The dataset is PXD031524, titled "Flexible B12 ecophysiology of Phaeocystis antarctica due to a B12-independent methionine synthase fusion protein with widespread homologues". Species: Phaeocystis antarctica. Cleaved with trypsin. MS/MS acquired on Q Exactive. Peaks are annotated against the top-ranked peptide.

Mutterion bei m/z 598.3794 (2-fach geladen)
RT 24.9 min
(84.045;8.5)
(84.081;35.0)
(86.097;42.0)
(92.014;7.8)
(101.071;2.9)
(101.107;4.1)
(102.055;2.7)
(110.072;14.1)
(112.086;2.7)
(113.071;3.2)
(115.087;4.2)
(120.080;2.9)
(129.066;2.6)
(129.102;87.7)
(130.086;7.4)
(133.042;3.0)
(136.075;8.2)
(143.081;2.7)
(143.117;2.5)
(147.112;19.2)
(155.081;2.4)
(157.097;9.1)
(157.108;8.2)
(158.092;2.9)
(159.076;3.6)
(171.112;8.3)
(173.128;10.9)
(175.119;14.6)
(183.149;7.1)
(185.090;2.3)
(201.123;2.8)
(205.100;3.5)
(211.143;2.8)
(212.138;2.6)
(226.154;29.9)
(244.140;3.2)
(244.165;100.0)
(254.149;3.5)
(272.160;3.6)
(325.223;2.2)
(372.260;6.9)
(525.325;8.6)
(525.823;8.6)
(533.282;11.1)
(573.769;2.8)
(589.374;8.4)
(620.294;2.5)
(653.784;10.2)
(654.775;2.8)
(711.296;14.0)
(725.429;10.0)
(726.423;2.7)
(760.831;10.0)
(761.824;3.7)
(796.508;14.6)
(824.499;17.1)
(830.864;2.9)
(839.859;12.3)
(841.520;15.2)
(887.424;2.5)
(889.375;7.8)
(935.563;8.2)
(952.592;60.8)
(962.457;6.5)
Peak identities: {"y1 +K": 147.112, "y2 +P": 244.165, "y3 +K": 372.260, "b2 +AS": 159.076, "b8": 725.429, "b9 +V": 824.499, "b10 +K": 952.592, "b11^2 +P": 525.325, "y1-H2O": 129.102, "y1-NH3": 130.086, "y2-H2O": 226.154, "b10-NH3": 935.563, "a9": 796.508, "precursor-H2O^2": 589.374, "internal PVK": 325.223, "imm(K-NH3)": 84.081, "imm(K)": 101.107, "b11^2 M+1": 525.823}
Plausible peptides:
- ASKAAKAPVKPK (90%)
Matched intensity: 59%
Bonds covered: 5 of 11
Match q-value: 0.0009
Protein: Uncharacterized protein (PANT1444_LOCUS16816, A0A7S0F3K4)